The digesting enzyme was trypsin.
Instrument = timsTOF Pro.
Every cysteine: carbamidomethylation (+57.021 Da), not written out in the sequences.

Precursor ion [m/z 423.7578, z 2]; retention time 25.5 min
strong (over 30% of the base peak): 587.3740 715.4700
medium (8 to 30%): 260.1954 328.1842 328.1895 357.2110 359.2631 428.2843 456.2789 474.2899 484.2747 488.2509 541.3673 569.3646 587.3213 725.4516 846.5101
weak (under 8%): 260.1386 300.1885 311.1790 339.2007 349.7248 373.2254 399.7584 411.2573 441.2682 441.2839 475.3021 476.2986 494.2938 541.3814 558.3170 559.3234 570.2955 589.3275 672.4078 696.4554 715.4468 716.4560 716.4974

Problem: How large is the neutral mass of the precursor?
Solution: Neutral mass = 2 × (m/z − 1.00728) = 845.501 Da.

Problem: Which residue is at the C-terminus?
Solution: The residue is lysine (K).

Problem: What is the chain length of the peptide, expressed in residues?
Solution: 7 residues long.

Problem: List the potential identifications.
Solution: MKLDVIK
P(correct): 99%
Also possible: nothing close

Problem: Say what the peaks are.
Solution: y5 = 587.37, y6 = 715.47, LDV internal = 328.18, y4 = 474.29, precursor = 846.51, y5-18 = 569.36, y2 = 260.20, b5 = 587.32, y3 = 359.26, KLD internal = 357.21, y4-18 = 456.28, b4 = 488.25, b3 = 373.23, a5 = 559.32, y6-17(2+) = 349.72, b5-17 = 570.30, b2 = 260.14, LDVI internal = 441.27

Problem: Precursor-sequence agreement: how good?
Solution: Calculated m/z 423.7595 implies an error of -4.0 ppm.

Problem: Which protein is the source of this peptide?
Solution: Large ribosomal subunit protein uL4 (rplD, B8H4D5), residues 1 to 7.

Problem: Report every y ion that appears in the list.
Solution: y2, y3, y4, y5 and y6.